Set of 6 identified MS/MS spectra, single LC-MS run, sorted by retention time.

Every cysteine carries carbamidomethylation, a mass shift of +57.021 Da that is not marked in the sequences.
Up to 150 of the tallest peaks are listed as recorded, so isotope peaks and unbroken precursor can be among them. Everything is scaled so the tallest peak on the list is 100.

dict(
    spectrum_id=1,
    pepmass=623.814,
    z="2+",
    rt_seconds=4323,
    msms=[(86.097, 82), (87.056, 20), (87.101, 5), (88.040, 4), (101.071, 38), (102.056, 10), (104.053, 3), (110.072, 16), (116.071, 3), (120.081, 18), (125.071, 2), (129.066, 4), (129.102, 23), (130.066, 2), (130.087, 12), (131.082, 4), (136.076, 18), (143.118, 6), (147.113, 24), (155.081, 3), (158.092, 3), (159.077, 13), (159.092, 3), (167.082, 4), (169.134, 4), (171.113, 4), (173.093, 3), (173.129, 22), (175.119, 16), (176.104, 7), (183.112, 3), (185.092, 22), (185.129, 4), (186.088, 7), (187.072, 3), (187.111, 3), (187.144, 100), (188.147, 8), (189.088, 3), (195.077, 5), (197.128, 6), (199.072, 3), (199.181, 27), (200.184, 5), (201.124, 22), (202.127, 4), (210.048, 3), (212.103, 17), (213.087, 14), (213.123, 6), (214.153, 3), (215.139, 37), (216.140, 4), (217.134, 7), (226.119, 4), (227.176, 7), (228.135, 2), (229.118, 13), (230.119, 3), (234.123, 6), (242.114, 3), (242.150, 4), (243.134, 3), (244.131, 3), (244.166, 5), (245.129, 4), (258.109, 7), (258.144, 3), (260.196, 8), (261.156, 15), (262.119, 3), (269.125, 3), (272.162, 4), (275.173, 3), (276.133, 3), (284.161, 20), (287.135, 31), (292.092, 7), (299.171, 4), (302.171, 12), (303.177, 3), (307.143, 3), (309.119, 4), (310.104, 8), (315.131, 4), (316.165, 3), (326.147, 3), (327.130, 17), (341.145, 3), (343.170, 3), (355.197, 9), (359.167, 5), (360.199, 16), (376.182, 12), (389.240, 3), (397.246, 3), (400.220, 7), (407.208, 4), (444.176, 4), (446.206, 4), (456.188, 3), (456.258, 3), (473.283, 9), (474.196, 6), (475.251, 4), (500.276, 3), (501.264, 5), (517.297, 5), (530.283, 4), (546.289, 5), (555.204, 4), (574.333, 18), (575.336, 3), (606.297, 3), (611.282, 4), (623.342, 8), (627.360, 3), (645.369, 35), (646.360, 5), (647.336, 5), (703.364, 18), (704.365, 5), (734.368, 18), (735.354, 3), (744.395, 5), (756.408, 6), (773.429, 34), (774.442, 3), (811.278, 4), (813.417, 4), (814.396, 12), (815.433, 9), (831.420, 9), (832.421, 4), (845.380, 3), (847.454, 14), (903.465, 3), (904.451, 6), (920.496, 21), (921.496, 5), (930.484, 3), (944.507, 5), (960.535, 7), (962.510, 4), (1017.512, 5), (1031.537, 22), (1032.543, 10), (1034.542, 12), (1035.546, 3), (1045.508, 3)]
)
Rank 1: DPNFQATIGQR [0.99]
Modified residues: none; Monoisotopic mass: 1245.6102 Da; Cleavages seen: 8 of 10; Organism: Caenorhabditis elegans
Identified fragments:
- y1, 175.12
- y3, 360.20
- y4, 473.28
- y5, 574.33
- y6, 645.37
- y7, 773.43
- y8, 920.50
- y9, 1034.54
- b2, 213.09
- b3, 327.13
- b4, 474.20
- y1-17, 158.09
- y3-17, 343.17
- y4-17, 456.26
- y6-18, 627.36
- y7-17, 756.41
- y8-17, 903.47
- y9-17, 1017.51
- b2-18, 195.08
- b3-18, 309.12
- b3-17, 310.10
- b4-18, 456.19
- a1, 88.04
- a2, 185.09
- a4, 446.21
- int. TIG, 272.16
- int. IGQ, 299.17
- int. TIGQ, 400.22
- imm L/I, 86.10
- imm N, 87.06
- imm Q, 101.07
- imm F, 120.08
- imm L/I isotope, 87.10
- y5 isotope, 575.34
- y8 isotope, 921.50
- y9 isotope, 1035.55

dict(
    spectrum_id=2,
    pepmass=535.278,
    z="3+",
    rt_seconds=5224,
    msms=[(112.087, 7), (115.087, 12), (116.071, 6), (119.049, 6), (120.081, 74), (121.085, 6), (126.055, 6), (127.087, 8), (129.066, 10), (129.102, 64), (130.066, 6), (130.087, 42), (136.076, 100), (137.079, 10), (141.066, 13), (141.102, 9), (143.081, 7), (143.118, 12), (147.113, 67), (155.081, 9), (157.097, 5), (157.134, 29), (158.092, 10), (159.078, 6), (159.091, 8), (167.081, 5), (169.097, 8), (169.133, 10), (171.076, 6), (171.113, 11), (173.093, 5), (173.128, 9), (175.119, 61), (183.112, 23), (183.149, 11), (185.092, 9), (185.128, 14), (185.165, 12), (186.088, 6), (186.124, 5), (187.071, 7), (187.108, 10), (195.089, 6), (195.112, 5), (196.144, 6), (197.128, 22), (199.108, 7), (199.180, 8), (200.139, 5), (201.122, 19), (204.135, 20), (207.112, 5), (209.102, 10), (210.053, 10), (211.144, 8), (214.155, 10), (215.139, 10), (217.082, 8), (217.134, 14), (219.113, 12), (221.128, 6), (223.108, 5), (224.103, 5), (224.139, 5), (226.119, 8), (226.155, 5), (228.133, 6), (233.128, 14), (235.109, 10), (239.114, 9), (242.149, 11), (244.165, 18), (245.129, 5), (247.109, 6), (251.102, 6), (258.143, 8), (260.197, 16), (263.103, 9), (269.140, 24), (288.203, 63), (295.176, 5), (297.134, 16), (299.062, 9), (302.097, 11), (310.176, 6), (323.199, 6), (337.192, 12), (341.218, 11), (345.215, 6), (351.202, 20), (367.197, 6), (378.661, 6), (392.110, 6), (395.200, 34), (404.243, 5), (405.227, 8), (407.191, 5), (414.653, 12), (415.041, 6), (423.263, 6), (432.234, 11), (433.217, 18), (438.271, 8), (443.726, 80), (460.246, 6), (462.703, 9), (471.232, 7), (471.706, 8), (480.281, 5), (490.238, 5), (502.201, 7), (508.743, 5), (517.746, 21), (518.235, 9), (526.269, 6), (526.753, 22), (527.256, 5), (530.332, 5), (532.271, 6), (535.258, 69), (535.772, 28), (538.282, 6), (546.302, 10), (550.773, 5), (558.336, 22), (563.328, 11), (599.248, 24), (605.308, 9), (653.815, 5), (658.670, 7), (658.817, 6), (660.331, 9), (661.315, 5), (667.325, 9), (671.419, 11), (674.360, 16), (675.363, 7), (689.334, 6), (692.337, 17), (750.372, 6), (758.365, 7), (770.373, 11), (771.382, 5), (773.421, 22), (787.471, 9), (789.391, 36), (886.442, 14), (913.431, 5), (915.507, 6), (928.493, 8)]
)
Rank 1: QLAHLQVM(ox)EDYIK [0.99]
Modified residues: oxidation on M8; Monoisotopic mass: 1602.8076 Da; Cleavages seen: 8 of 12; Organism: Caenorhabditis elegans
Identified fragments:
- y1, 147.11
- y2, 260.20
- y3, 423.26
- y4, 538.28
- y5, 667.33
- y7, 913.43
- b2, 242.15
- b5, 563.33
- y1-18, 129.10
- y1-17, 130.09
- b2-18, 224.14
- b3-18, 295.18
- b4-18, 432.23
- b4-17, 433.22
- b5-17, 546.30
- b6-17, 674.36
- b6-18^2+, 337.19
- b7-17, 773.42
- b8-18^2+, 460.25
- a2, 214.16
- int. LQV, 341.22
- int. M(ox)ED, 392.11
- imm Y, 136.08
- imm Y isotope, 137.08
- b6-17 isotope, 675.36

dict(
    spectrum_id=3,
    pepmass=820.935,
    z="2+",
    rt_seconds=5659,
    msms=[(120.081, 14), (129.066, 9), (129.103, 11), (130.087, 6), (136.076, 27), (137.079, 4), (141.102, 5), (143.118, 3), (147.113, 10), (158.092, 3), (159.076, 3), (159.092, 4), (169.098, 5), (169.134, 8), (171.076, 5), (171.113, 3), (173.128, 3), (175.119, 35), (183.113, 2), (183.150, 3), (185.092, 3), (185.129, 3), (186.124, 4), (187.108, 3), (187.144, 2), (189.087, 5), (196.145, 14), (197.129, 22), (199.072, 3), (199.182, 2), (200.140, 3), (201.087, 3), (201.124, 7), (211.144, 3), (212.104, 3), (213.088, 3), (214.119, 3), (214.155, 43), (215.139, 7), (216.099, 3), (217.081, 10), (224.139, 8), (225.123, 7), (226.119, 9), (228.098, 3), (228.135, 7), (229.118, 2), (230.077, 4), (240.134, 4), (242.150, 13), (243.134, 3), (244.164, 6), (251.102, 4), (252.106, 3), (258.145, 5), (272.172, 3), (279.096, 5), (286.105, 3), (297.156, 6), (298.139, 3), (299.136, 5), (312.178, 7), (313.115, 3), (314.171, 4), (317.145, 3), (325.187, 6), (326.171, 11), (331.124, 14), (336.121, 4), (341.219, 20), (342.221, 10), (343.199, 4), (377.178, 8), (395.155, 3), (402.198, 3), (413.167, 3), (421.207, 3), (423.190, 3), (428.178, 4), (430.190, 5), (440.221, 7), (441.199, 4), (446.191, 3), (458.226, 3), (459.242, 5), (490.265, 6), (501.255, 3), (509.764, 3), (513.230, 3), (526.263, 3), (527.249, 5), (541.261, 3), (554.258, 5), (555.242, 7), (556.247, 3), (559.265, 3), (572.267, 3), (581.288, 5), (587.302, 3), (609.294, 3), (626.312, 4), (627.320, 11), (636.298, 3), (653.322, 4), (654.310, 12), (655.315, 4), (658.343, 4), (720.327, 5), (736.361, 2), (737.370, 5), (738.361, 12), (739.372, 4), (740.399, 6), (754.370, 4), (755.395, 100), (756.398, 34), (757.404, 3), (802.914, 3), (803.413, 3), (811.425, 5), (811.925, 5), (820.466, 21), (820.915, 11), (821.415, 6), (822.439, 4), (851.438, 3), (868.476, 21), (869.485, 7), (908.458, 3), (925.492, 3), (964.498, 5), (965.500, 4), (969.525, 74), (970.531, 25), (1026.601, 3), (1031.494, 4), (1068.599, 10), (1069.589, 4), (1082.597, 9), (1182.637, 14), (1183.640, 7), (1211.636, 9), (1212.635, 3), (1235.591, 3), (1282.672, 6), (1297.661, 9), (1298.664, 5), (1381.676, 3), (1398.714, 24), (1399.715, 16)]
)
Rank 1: LSGTAEITQLHLSDR [0.99]
Modified residues: none; Monoisotopic mass: 1639.8529 Da; Cleavages seen: 10 of 14; Organism: Caenorhabditis elegans
Identified fragments:
- y1, 175.12
- y3, 377.18
- y4, 490.27
- y5, 627.32
- y6, 740.40
- y9, 1082.60
- y10, 1211.64
- y11, 1282.67
- b2, 201.12
- b3, 258.15
- b6, 559.27
- y1-17, 158.09
- y7-17, 851.44
- b2-18, 183.11
- b3-18, 240.13
- b6-18, 541.26
- b8-18, 755.40
- a2, 173.13
- int. AEI, 314.17
- int. SGTA, 317.15
- b8-18 isotope, 756.40
- b8-18 2nd isotope, 757.40
- y10 isotope, 1212.64
Looks chimeric with: QITDNVTIPAQFHR, 2+, precursor 820.43. Ions: b2 242.15, y2 312.18, b3 343.20, b4 458.23, b5 572.27, y4 587.30, y5 658.34, y7 868.48, y8 969.53, y9 1068.60, y10 1182.64, y11 1297.66, y12 1398.71

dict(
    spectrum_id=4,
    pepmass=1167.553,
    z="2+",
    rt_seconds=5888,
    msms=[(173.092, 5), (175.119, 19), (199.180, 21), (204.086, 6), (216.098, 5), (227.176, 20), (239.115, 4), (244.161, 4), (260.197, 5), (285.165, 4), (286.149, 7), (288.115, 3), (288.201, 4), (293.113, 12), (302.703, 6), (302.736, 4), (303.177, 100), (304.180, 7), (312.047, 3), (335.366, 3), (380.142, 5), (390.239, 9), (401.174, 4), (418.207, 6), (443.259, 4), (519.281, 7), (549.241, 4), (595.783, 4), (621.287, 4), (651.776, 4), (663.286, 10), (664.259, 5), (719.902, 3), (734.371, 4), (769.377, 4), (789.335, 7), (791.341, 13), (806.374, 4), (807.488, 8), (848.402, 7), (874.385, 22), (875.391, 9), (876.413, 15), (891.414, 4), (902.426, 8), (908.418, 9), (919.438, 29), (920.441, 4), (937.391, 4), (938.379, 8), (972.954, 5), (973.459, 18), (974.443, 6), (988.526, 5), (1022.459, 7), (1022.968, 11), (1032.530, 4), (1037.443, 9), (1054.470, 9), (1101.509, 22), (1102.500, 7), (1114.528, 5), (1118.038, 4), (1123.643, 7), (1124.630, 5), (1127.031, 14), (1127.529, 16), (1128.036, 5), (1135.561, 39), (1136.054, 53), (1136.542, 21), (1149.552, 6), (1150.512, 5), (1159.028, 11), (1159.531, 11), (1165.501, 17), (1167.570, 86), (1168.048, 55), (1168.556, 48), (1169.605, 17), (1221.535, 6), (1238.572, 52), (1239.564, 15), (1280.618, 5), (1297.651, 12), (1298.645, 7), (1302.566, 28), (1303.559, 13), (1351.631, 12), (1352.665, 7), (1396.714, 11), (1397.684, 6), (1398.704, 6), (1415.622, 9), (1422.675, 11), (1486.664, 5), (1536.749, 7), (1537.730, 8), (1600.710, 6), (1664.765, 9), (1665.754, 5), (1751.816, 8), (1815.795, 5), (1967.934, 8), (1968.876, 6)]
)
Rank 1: LIYESQNAIHQVM(ox)QNMDQR [0.99]
Modified residues: oxidation on M13; Monoisotopic mass: 2333.0892 Da; Cleavages seen: 16 of 18; Organism: Caenorhabditis elegans
Identified fragments:
- y1, 175.12
- y2, 303.18
- y3, 418.21
- y4, 549.24
- y5, 663.29
- y6, 791.34
- y7, 938.38
- y8, 1037.44
- y9, 1165.50
- y10, 1302.57
- y10^2+, 651.78
- y11, 1415.62
- y12, 1486.66
- y13, 1600.71
- y15, 1815.80
- y15^2+, 908.42
- y16^2+, 972.95
- y17^2+, 1054.47
- b2, 227.18
- b3, 390.24
- b4, 519.28
- b6, 734.37
- b7, 848.40
- b8, 919.44
- b9, 1032.53
- b10, 1169.61
- b11, 1297.65
- b12, 1396.71
- y2-18, 285.17
- y2-17, 286.15
- y3-17, 401.17
- y7-64, 874.39
- y9-64, 1101.51
- y10-64, 1238.57
- y15-64, 1751.82
- y15-64^2+, 876.41
- b8-17, 902.43
- b11-17, 1280.62
- b17-64, 1967.93
- a2, 199.18
- parent-17^2+, 1159.03
- int. SQ, 216.10
- int. YE, 293.11
- int. YES, 380.14
- y2 isotope, 304.18
- y7-64 isotope, 875.39
- b8 isotope, 920.44
- parent-17^2+ isotope, 1159.53
- y10-64 isotope, 1239.56
- b11 isotope, 1298.65
- y10 isotope, 1303.56

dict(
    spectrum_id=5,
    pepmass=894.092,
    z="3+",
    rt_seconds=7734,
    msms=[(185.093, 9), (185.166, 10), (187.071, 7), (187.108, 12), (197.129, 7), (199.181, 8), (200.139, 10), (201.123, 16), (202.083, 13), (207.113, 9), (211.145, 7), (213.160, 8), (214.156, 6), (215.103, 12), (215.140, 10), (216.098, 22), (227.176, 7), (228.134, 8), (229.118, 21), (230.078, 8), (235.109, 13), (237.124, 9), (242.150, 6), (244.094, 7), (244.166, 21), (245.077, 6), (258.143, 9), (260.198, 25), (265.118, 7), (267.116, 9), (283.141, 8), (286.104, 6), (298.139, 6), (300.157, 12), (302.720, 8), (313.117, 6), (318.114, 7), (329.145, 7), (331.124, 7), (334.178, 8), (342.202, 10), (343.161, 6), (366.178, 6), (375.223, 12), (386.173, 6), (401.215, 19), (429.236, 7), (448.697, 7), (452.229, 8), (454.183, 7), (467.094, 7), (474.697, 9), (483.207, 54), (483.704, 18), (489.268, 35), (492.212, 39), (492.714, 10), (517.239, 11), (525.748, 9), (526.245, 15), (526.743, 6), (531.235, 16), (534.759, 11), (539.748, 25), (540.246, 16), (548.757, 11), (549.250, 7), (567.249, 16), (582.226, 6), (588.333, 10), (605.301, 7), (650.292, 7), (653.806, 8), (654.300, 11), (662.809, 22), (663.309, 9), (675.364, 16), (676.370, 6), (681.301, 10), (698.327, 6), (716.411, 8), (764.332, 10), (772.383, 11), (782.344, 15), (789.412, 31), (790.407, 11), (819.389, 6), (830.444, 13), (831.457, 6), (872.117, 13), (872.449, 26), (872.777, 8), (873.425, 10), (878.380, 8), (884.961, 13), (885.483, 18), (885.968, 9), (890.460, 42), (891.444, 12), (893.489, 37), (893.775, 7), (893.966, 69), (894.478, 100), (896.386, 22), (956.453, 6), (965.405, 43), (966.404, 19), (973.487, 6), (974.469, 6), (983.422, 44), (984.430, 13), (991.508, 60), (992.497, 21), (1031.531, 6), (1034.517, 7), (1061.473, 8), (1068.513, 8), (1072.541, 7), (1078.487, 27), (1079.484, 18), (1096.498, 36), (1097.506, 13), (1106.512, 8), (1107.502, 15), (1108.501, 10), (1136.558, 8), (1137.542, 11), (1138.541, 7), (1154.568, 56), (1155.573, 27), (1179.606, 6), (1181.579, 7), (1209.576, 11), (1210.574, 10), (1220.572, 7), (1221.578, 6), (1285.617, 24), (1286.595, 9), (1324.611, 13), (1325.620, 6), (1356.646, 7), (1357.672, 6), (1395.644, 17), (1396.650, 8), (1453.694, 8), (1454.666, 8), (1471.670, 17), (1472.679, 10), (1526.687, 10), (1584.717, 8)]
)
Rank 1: NSLHDNTNSLIDAMYTTNSVNDLK [0.99]
Modified residues: none; Monoisotopic mass: 2679.2446 Da; Cleavages seen: 20 of 23; Organism: Caenorhabditis elegans
Identified fragments:
- y2, 260.20
- y3, 375.22
- y4, 489.27
- y5, 588.33
- y6, 675.36
- y7, 789.41
- y8, 890.46
- y9, 991.51
- y10, 1154.57
- y11, 1285.62
- y12, 1356.65
- y13, 1471.67
- b2, 202.08
- b4, 452.23
- b5, 567.25
- b6, 681.30
- b7, 782.34
- b8, 896.39
- b8^2+, 448.70
- b9, 983.42
- b9^2+, 492.21
- b10, 1096.50
- b10^2+, 548.76
- b11, 1209.58
- b11^2+, 605.30
- b12, 1324.61
- b12^2+, 662.81
- b13, 1395.64
- b13^2+, 698.33
- b14, 1526.69
- y7-17, 772.38
- y8-18, 872.45
- y8-17, 873.43
- y9-18, 973.49
- y9-17, 974.47
- y10-18, 1136.56
- y10-17, 1137.54
- y13-17, 1454.67
- y20-17^2+, 1106.51
- b3-17, 298.14
- b5-18, 549.25
- b7-18, 764.33
- b8-18, 878.38
- b9-18, 965.41
- b9-18^2+, 483.21
- b10-18, 1078.49
- b10-18^2+, 539.75
- b12-18^2+, 653.81
- b12-17^2+, 654.30
- a10, 1068.51
- int. DA, 187.07
- int. SV, 187.11
- int. LI-28, 199.18
- int. SL, 201.12
- int. NT, 216.10
- int. LI, 227.18
- int. ID, 229.12
- int. DN, 230.08
- int. YT-28, 237.12
- int. YT, 265.12
- int. IDA, 300.16
- int. DNT-18, 313.12
- int. DAM, 318.11
- int. VND, 329.15
- int. DNT, 331.12
- int. LID, 342.20
- int. NDL, 343.16
- int. LHD, 366.18
- int. SLID, 429.24
- b9-18^2+ isotope, 483.70
- b9^2+ isotope, 492.71
- b10-18^2+ isotope, 540.25
- b12^2+ isotope, 663.31
- y6 isotope, 676.37
- b9-18 isotope, 966.40
- b9 isotope, 984.43
- b10-18 isotope, 1079.48
- b10 isotope, 1097.51
- y10-17 isotope, 1138.54
- y10 isotope, 1155.57
- b11 isotope, 1210.57
- b12 isotope, 1325.62
- b13 isotope, 1396.65
- y13 isotope, 1472.68

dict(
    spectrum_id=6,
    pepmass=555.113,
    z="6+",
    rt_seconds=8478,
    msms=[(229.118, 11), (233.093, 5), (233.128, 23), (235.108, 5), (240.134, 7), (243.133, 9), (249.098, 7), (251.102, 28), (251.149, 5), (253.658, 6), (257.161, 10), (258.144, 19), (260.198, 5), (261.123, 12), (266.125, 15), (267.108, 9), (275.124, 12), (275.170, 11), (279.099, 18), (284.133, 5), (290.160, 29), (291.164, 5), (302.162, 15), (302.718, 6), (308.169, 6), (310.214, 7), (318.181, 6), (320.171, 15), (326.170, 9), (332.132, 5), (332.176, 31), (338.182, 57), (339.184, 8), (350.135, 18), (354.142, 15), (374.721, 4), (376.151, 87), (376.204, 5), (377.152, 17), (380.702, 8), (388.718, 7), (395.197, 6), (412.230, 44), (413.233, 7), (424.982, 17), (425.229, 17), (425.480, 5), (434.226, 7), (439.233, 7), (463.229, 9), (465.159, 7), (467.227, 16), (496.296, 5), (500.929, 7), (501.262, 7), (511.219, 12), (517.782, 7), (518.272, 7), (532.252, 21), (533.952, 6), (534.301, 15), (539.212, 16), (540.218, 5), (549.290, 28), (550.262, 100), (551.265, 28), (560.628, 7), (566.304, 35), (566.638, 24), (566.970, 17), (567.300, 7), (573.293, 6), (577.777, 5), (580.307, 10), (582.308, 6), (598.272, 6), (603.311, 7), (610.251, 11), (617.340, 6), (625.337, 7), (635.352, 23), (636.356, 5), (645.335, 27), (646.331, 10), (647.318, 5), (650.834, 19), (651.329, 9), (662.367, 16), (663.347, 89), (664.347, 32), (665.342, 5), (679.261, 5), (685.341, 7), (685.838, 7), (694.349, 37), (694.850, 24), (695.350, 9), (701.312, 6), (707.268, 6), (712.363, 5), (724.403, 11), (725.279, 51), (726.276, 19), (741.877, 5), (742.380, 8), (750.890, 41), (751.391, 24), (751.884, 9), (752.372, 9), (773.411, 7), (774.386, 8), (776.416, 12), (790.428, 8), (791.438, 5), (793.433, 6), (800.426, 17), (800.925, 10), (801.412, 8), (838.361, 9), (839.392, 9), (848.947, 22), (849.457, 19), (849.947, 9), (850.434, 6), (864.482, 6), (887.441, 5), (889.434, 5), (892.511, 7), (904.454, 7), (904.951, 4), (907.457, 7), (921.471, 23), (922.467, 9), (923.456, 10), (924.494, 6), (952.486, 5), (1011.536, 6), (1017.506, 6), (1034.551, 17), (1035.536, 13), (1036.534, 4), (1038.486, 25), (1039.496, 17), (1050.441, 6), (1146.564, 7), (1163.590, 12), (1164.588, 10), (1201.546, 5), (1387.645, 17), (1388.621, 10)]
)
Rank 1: HSLPDLPYDYADLEPVISHEIMQLHHQK [0.99]
Modified residues: none; Monoisotopic mass: 3324.6237 Da; Cleavages seen: 20 of 27; Organism: Caenorhabditis elegans
Identified fragments:
- y2, 275.17
- y3, 412.23
- y4, 549.29
- y5, 662.37
- y6, 790.43
- y7, 921.47
- y8, 1034.55
- y8^2+, 517.78
- y9, 1163.59
- y9^2+, 582.31
- y10^2+, 650.83
- y10^3+, 434.23
- y11^2+, 694.35
- y11^3+, 463.23
- y12^2+, 750.89
- y12^3+, 500.93
- y13^2+, 800.43
- y13^3+, 533.95
- y14^2+, 848.95
- y14^3+, 566.30
- b3, 338.18
- b5, 550.26
- b6, 663.35
- b6^2+, 332.18
- b7^2+, 380.70
- b8, 923.46
- b9, 1038.49
- b10, 1201.55
- y2-18, 257.16
- y2-17, 258.14
- y6-17, 773.41
- y7-17, 904.45
- y9-18^2+, 573.29
- y11-18^2+, 685.34
- y11-17^2+, 685.84
- y12-18^2+, 741.88
- b3-18, 320.17
- b5-18, 532.25
- b6-18, 645.34
- b7-18, 742.38
- a6, 635.35
- int. DL, 229.12
- int. PY-28, 233.13
- int. YA, 235.11
- int. LE, 243.13
- int. HE-18, 249.10
- int. YD-28, 251.10
- int. LH, 251.15
- int. PY, 261.12
- int. HQ, 266.13
- int. HE, 267.11
- int. HH, 275.12
- int. YD, 279.10
- int. PVI, 310.21
- int. LPD, 326.17
- int. DYA, 350.14
- int. SHE, 354.14
- int. PYD, 376.15
- int. DYAD, 465.16
- int. ISHE, 467.23
- int. PVISH, 534.30
- int. PYDY, 539.21
- int. PYDYA, 610.25
- int. PDLPYD, 701.31
- int. PYDYAD, 725.28
- b3 isotope, 339.18
- int. PYD isotope, 377.15
- y3 isotope, 413.23
- y12^3+ isotope, 501.26
- int. PYDY isotope, 540.22
- b5 isotope, 551.27
- y14^3+ isotope, 566.64
- y14^3+ 2nd isotope, 566.97
- y14^3+ 3rd isotope, 567.30
- a6 isotope, 636.36
- b6 isotope, 664.35
- y11^2+ isotope, 694.85
- y11^2+ 2nd isotope, 695.35
- int. PYDYAD isotope, 726.28
- y12^2+ isotope, 751.39
- y6 isotope, 791.44
- y13^2+ isotope, 800.93
- y7 isotope, 922.47
- b9 isotope, 1039.50
- y9 isotope, 1164.59

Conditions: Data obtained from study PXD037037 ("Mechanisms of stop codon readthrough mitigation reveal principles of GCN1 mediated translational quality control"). Organisms in this study: Caenorhabditis elegans and Homo sapiens. Digestion: trypsin. MS/MS on Q Exactive HF, fragmentation by HCD.